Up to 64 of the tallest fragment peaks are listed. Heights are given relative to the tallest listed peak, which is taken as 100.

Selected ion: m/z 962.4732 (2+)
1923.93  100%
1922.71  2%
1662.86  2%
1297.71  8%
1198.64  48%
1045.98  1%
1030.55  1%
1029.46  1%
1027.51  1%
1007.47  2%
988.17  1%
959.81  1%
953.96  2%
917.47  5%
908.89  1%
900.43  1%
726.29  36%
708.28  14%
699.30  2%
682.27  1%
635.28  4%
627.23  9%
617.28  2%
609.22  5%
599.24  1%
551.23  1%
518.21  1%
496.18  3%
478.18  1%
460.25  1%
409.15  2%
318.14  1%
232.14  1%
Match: TC[Carbamidomethyl]FSMVPALQK[Lactyl]ELDGR
Probability correct: 90%
Modifications: carbamidomethylation on C2 and lactylation on K11
Calculated monoisotopic mass: 1922.9230 Da
Precursor mass error: +4.6 ppm
Protein: Isochorismatase domain-containing protein 2A (Isoc2a, P85094)
Protein positions: 83-98
Precursor neutral mass: 1922.932 Da
Ions assigned:
* 232.14 = y2
* 460.25 = y4
* 917.47 = y7
* 1030.55 = y8
* 1198.64 = y10
* 1297.71 = y11
* 1662.86 = y14
* 409.15 = b3
* 496.18 = b4
* 627.23 = b5
* 726.29 = b6
* 1007.47 = b9
* 900.43 = y7-NH3
* 478.18 = b4-H2O
* 609.22 = b5-H2O
* 708.28 = b6-H2O
* 953.96 = prec-NH3^2
* 1923.93 = prec

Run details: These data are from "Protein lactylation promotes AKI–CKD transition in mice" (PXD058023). Sampled organism(s): Mus musculus. Experimental condition: material: kidney. enzyme=trypsin. Tandem mass spectra were obtained on timsTOF Pro. Charge deconvolution was applied to those fragments whose charge was readable.